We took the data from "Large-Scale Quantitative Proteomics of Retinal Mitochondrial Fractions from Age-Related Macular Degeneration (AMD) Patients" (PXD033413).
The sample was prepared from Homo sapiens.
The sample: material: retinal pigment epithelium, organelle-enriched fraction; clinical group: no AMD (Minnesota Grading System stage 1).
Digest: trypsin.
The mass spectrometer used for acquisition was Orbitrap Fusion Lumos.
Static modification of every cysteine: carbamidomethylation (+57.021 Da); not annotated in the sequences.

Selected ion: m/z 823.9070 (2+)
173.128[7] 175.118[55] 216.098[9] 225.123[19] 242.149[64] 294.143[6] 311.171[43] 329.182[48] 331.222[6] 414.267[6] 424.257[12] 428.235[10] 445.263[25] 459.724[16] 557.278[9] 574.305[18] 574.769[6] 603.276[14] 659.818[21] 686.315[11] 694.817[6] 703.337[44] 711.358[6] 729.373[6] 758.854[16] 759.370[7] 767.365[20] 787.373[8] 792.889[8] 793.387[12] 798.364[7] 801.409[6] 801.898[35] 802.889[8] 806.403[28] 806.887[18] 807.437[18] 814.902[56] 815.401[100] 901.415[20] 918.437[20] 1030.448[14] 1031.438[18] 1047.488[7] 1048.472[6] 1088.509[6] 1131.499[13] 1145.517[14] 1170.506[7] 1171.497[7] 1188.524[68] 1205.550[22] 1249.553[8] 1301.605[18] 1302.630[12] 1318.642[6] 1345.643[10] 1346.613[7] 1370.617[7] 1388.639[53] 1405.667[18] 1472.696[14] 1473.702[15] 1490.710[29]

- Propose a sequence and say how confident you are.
  LQSIGTENTEENRR (prob. 99%)

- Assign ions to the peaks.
  y1 (175.118), y2 (331.222), y3 (445.263), y4 (574.305), y5 (703.337), y7 (918.437), y7++ (459.724), y8 (1047.488), y9++ (574.769), y10 (1205.550), y10++ (603.276), y11 (1318.642), y11++ (659.818), y12 (1405.667), y13++ (767.365), b2 (242.149), b3 (329.182), b7 (729.373), b13 (1472.696), y3-NH3 (428.235), y4-NH3 (557.278), y5-NH3 (686.315), y6-NH3 (787.373), y7-NH3 (901.415), y8-NH3 (1030.448), y9-NH3 (1131.499), y10-NH3 (1188.524), y11-NH3 (1301.605), y12-NH3 (1388.639), y12-NH3++ (694.817), y13-NH3++ (758.854), b2-NH3 (225.123), b3-H2O (311.171), b4-H2O (424.257), b7-H2O (711.358), prec-H2O++ (814.902), prec-NH3++ (815.401), internal QS (216.098), b13 isotope (1473.702)

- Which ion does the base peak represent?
  The ion observed at m/z 815.401 is prec-NH3++. It represents the whole peptide after loss of ammonia.

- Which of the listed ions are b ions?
  b2, b3, b7 and b13.

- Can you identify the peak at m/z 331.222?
  The peak at m/z 331.222 is y2: the last 2 residues (RR), charge 1+.

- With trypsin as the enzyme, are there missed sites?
  1; cleavage was missed after R13.